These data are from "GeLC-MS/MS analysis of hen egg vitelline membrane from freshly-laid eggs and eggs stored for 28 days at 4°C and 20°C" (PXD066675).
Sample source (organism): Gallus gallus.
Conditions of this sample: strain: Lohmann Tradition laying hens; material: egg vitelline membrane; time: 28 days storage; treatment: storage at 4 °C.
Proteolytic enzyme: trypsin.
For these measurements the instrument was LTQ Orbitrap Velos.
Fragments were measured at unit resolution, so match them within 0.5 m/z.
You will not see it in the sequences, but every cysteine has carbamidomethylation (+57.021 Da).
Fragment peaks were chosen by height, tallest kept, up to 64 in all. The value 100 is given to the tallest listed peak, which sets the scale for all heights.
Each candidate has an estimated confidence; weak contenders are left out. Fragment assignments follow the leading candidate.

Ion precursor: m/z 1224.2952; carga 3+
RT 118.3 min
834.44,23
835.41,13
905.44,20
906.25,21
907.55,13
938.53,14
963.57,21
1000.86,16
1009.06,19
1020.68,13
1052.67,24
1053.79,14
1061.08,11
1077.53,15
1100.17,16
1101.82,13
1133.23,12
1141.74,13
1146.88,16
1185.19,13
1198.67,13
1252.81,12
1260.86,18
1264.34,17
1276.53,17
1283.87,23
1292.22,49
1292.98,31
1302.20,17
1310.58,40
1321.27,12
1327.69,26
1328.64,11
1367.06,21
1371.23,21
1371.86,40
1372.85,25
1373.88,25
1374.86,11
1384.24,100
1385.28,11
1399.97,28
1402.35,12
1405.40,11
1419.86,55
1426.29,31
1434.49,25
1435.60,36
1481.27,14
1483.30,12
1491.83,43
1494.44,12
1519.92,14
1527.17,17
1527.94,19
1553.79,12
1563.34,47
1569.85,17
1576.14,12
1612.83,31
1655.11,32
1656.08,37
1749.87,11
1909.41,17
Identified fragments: 834.44 [y7], 905.44 [y8 +A], 1052.67 [y9 +F], 1252.81 [y11 +TV], 1399.97 [y12 +F], 1655.11 [y15 +PGT], 906.25 [y16++ +R], 1527.17 [y28++], 1146.88 [b12], 1519.92 [b15 +LME], 1009.06 [b19++], 1260.86 [b24++], 1310.58 [b25++ +V], 835.41 [y7 isotope], 1053.79 [y9 isotope], 1656.08 [y15 isotope]
Best candidate: FSTLVAAIQSAGLMENLNRPGTFTVFAPTNEAFR
Confidence: 0.90
Also possible: none
Theoretical neutral mass: 3669.8614 Da
Order not fixed by the main ion series: F1-A6, A7-G12, L13-E15, N16-N18, P20-T22, P28-R34